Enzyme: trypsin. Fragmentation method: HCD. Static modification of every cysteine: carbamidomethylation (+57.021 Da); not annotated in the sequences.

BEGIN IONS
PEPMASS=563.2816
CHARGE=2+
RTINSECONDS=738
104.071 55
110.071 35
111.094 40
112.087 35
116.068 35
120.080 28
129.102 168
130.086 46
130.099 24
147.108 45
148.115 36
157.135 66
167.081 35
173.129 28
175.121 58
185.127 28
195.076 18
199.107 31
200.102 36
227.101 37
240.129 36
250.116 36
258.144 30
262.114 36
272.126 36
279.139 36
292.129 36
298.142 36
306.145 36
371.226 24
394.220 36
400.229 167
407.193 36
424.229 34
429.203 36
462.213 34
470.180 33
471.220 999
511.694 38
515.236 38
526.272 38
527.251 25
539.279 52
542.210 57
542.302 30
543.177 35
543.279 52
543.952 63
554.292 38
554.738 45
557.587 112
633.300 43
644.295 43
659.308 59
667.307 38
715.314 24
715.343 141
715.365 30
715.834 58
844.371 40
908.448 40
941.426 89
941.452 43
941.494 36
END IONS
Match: AIPEAEDPQR
How sure: very strong
Mods: none
Order not shown by the fragments: A1-I2, E6-D7, P8-Q9
Peak labels: 471.220 [y8++], 400.229 [y3], 715.343 [y6], 941.426 [y8], 157.135 [a2], 175.121 [y1], 542.210 [int. PEAED], 644.295 [y5], 844.371 [y7], 227.101 [int. PE], 112.087 [Imm-R-NH3], 462.213 [y8-H2O++], 199.107 [int. PE-CO], 185.127 [b2]